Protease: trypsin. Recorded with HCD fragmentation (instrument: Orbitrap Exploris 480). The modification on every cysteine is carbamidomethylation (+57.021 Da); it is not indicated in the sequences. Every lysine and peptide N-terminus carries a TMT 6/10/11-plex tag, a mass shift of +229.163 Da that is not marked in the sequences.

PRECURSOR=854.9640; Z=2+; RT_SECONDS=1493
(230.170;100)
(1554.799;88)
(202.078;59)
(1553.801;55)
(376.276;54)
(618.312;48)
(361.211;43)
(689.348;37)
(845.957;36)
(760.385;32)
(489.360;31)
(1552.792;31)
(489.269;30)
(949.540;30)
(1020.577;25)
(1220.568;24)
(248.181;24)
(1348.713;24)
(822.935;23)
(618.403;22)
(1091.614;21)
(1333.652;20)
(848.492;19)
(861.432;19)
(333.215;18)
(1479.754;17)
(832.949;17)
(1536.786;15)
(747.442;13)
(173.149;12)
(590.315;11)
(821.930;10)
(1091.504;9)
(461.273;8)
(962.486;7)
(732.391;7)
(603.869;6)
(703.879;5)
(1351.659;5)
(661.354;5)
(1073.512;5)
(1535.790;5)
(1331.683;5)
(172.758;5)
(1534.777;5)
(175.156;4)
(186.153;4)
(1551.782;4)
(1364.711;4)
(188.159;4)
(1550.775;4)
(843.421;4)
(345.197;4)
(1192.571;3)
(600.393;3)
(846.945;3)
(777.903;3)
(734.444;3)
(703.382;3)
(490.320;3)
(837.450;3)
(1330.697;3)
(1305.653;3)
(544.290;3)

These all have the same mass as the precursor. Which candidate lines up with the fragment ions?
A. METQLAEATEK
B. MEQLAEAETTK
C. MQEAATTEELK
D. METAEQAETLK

Which one? C, MQEAATTEELK. Ion types: b and y; matched: 4 for A, 6 for B, 18 for C and 6 for D.

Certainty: 0.99
Interpreted peaks: 230.17: whole tag; 333.22: a1; 361.21: b1; 376.28: y1; 461.27: a2; 489.27: b2; 489.36: y2; 590.32: a3; 600.39: y3-H2O; 618.31: b3; 618.40: y3; 661.35: a4; 689.35: b4; 732.39: a5; 747.44: y4; 760.39: b5; 843.42: b6-H2O; 845.96: parent-H2O++; 848.49: y5; 861.43: b6; 949.54: y6; 962.49: b7; 1020.58: y7; 1073.51: b8-H2O; 1091.61: y8; 1192.57: a9; 1220.57: b9; 1305.65: a10; 1330.70: y10-H2O; 1331.68: y10-NH3; 1333.65: b10; 1348.71: y10